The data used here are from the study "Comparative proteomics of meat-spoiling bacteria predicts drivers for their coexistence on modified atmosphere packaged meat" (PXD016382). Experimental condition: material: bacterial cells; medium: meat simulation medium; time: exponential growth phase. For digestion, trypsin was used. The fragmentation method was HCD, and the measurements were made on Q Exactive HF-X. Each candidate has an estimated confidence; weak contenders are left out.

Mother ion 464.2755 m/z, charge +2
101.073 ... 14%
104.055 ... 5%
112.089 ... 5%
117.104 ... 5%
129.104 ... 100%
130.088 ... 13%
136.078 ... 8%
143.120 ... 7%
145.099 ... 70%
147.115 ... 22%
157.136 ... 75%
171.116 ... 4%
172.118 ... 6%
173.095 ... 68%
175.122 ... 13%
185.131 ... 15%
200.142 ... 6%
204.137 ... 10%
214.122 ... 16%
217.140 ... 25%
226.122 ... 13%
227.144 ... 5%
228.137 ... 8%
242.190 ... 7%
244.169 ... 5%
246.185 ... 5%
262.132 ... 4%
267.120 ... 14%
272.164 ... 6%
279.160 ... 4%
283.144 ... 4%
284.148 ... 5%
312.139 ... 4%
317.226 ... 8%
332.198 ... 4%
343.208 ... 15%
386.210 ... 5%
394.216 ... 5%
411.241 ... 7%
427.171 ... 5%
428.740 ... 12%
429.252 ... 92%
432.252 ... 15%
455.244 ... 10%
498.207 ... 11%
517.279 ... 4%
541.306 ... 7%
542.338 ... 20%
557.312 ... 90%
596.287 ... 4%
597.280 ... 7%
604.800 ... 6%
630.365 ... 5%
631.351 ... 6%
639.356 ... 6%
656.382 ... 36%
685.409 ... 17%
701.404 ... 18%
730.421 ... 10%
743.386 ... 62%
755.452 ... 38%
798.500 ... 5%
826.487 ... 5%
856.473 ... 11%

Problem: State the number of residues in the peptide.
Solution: The peptide has 9 residues.

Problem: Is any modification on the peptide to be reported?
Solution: The answer is no.

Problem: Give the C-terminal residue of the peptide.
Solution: That is lysine (K).

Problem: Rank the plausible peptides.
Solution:
1. TAVNLPQGK	confident, 99%

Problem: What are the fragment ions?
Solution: 147.115: y(1) | 204.137: y(2) | 332.198: y(3) | 429.252: y(4) | 542.338: y(5) | 656.382: y(6) | 755.452: y(7) | 826.487: y(8) | 173.095: b(2) | 272.164: b(3) | 386.210: b(4) | 129.104: y(1)-H2O | 130.088: y(1)-NH3 | 411.241: y(4)-H2O | 639.356: y(6)-NH3 | 145.099: a(2) | 244.169: a(3) | 283.144: int PQG | 101.073: imm(Q)

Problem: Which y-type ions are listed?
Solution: y1, y2, y3, y4, y5, y6, y7 and y8.